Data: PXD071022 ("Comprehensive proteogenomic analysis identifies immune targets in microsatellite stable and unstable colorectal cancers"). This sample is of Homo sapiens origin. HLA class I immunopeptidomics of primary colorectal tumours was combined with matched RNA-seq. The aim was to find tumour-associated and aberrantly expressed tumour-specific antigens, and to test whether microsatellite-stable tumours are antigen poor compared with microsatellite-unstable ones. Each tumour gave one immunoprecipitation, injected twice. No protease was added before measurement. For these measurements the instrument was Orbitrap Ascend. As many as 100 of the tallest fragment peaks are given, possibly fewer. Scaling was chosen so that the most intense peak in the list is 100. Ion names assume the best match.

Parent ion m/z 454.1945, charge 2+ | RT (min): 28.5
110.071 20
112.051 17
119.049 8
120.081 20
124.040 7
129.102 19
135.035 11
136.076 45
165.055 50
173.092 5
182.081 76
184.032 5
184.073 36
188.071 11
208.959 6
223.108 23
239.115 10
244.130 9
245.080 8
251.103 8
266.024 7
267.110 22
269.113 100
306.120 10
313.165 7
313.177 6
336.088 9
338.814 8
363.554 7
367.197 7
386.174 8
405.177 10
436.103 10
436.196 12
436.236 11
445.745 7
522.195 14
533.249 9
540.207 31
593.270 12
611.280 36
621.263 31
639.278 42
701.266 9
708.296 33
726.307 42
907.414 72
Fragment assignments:
110.071,imm H
136.076,imm Y
182.081,y1
239.115,a2
251.103,y2-H2O
267.110,b2
269.113,y2
306.120,b3-H2O
522.195,b5-H2O
540.207,b5
611.280,a6
621.263,b6-H2O
639.278,b6
708.296,b7-H2O
726.307,b7
Shortlist: {"HEGESVSY": "98%"}
Molecular formula: C38H54N10O16
Monoisotopic mass: 906.3719 Da
Precursor error: +2.8 ppm
Backbone bonds with an ion: 4 of 7
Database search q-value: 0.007
Protein's organism: Homo sapiens
Precursor neutral mass: 906.374 Da